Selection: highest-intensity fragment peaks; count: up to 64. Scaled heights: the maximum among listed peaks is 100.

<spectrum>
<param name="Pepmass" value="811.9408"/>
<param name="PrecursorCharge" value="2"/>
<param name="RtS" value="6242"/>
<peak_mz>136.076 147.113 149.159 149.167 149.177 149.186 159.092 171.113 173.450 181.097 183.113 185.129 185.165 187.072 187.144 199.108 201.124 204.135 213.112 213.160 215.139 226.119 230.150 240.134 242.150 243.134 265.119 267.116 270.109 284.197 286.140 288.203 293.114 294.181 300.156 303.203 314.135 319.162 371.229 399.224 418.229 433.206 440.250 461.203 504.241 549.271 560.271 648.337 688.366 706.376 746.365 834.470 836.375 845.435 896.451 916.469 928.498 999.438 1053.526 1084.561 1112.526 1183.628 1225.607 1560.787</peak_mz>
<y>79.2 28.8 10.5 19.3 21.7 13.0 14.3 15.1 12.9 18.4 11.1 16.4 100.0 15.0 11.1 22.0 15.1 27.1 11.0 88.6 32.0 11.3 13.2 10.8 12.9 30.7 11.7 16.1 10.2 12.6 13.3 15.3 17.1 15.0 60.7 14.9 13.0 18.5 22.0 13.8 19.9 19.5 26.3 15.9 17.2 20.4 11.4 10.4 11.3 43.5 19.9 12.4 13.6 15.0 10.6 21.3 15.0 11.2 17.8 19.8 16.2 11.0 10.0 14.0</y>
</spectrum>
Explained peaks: 136.08 is Imm-Y, 706.38 is y6, 147.11 is y1, 440.25 is b4, 199.11 is b2, 1084.56 is y9, 181.10 is b2-H2O, 461.20 is int PTDF, 171.11 is a2, 294.18 is b3-H2O, 314.14 is int PTD, 284.20 is a3, 834.47 is y7, 560.27 is int PTDFV, 688.37 is y6-H2O, 1183.63 is y10
Peptide: PTLQVSYKPTDFVK
Probability correct: 0.85
Other contenders: something unlisted [0.15]
PTMs: none
Precursor error: -2.8 ppm
Share of listed intensity explained: 27%
Bonds covered: 6 of 13
Protein match: Major outer membrane protein (HMPREF0397_1003, D5RCR8)
Location: 318-331
Species: Fusobacterium nucleatum

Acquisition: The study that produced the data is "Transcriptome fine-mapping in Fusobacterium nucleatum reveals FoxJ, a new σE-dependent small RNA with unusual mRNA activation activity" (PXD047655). The biological source of the sample is Fusobacterium nucleatum subsp. nucleatum ATCC 23726. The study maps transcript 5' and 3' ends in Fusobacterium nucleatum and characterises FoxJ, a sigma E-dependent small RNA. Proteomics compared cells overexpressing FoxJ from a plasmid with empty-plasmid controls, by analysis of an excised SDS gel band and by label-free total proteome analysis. Recorded for this sample: strain: ATCC 23726; material: cells; genome: NZ_CP028109.1. The digestion used trypsin. The instrument was Orbitrap Fusion, and the fragmentation method was HCD.